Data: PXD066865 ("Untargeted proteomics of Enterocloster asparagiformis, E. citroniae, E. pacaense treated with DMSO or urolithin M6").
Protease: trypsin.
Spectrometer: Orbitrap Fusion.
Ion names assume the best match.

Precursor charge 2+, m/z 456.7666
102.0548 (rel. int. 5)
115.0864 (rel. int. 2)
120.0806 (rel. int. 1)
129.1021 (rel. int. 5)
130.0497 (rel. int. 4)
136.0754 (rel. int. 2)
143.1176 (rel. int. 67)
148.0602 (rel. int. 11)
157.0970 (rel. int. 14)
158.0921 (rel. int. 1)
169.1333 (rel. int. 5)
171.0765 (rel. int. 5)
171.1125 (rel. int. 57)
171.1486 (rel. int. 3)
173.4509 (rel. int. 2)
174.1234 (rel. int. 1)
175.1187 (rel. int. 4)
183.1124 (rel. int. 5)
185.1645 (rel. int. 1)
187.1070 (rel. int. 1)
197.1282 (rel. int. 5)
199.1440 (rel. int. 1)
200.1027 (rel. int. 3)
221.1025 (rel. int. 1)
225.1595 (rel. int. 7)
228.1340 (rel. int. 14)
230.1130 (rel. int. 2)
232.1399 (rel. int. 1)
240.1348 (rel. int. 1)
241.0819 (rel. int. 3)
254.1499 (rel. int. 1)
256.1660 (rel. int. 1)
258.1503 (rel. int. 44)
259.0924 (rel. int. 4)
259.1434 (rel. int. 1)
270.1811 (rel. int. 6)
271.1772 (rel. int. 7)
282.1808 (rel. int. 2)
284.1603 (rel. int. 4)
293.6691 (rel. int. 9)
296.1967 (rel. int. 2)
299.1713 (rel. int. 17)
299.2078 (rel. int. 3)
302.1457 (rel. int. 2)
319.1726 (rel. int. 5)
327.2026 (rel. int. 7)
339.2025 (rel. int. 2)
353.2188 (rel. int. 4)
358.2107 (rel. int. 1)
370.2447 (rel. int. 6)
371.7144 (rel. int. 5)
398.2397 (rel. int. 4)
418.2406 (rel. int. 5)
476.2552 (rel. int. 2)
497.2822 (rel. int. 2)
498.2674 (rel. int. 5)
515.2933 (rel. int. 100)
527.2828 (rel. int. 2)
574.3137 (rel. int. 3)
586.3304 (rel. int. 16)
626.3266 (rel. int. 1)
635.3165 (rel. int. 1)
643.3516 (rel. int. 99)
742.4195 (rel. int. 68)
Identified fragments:
175.1187  y1 +R
232.1399  y2 +G
319.1726  y3 +S
418.2406  y4 +V
515.2933  y5 +P
258.1503  y5 2+
586.3304  y6 +A
293.6691  y6 2+
643.3516  y7 +G
742.4195  y8 +V
371.7144  y8 2+
171.1125  b2 +AV
270.1811  b3 +V
327.2026  b4 +G
398.2397  b5 +A
158.0921  y1-NH3
302.1457  y3-NH3
497.2822  y5-H2O
498.2674  y5-NH3
626.3266  y7-NH3
143.1176  a2
299.2078  a4
370.2447  a5
129.1021  int(VG-CO)
157.0970  int(VG)
169.1333  int(PV-CO)
171.1486  int(VV-CO)
187.1070  int(VS)
197.1282  int(PV)
199.1440  int(VV)
228.1340  int(VGA)
256.1660  int(VVG)
284.1603  int(PVS)
Best hit: AVVGAPVSGR
Probability correct: 0.99
Other candidates: none close
Modifications: none
Calculated mass: 911.5189 Da
Source protein: PTS system, glucose subfamily, IIA component (ptbA, C0D229)
Taxon: [Clostridium] asparagiforme
Measured neutral mass: 911.519 Da
Order not fixed by the main ion series: A1-V2